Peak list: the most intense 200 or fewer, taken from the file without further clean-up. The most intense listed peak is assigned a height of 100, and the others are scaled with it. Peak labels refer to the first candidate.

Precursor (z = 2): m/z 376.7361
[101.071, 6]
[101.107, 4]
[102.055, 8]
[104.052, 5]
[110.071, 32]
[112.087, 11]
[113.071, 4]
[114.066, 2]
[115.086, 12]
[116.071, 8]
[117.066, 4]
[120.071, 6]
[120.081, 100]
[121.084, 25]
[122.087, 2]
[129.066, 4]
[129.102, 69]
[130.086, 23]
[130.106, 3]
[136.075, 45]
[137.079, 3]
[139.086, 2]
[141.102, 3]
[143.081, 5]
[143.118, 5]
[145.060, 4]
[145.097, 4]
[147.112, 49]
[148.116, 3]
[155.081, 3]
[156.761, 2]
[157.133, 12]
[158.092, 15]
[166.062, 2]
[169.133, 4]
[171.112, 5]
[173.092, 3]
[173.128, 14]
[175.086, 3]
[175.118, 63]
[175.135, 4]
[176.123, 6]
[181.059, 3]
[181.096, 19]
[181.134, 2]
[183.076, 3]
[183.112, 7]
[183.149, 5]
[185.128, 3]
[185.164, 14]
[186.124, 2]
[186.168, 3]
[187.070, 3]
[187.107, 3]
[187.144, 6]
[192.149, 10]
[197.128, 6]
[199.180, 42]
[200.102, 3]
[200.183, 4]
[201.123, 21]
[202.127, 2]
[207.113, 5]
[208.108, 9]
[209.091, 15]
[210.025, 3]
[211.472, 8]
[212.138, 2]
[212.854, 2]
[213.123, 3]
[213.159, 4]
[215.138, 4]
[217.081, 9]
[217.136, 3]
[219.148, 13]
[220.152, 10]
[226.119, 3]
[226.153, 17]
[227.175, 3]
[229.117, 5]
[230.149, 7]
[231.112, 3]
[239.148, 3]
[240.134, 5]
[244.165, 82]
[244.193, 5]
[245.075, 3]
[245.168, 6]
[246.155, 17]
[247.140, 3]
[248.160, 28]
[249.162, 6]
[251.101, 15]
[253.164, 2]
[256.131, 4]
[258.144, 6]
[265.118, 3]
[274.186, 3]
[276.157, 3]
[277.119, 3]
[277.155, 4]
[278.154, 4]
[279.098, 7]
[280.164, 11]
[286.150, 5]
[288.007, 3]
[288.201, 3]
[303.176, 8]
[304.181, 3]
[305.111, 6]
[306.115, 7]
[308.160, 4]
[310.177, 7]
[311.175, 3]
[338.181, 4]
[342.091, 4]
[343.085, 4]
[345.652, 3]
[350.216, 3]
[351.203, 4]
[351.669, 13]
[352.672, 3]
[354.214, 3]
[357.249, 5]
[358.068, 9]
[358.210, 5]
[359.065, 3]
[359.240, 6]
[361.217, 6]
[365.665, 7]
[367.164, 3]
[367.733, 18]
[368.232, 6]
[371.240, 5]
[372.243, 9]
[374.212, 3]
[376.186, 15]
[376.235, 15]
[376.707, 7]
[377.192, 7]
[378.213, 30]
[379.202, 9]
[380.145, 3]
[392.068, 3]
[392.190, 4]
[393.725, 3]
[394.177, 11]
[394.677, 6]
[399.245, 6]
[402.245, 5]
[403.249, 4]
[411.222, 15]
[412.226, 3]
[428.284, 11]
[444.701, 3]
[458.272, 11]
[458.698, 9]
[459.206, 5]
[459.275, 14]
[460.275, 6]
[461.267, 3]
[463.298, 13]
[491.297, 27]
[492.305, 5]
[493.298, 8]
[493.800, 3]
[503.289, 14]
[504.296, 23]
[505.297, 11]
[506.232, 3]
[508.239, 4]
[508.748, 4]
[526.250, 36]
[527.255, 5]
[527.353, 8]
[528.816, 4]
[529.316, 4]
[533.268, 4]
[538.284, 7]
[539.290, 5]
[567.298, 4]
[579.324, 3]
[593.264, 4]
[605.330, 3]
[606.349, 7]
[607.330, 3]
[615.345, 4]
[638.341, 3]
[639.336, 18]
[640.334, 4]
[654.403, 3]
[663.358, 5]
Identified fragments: 147.112 [y1 +K]; 244.165 [y2 +P]; 357.249 [y3 +I]; 428.284 [y4 +A]; 527.353 [y5 +V]; 226.119 [b2 +QP]; 129.102 [y1-H2O]; 130.086 [y1-NH3]; 226.153 [y2-H2O]; 208.108 [b2-H2O]; 209.091 [b2-NH3]; 308.160 [b3-NH3]; 491.297 [b5-H2O]; 101.071 [a1]; 367.733 [parent-H2O++]; 101.107 [imm(K)]; 130.106 [y1-H2O 13C]; 148.116 [y1 13C]; 245.168 [y2 13C]; 368.232 [parent-H2O++ 13C]; 492.305 [b5-H2O 13C]
Peptide: QPVAIPK [0.99]
Elemental formula: C35H61N9O9
Calculated mass: 751.4592 Da
Precursor error: -2.1 ppm
Intensity explained: 21%
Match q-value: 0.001
Residues whose order the peaks leave open: Q1-P2

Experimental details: The protease used was trypsin. Data were collected on Q Exactive HF.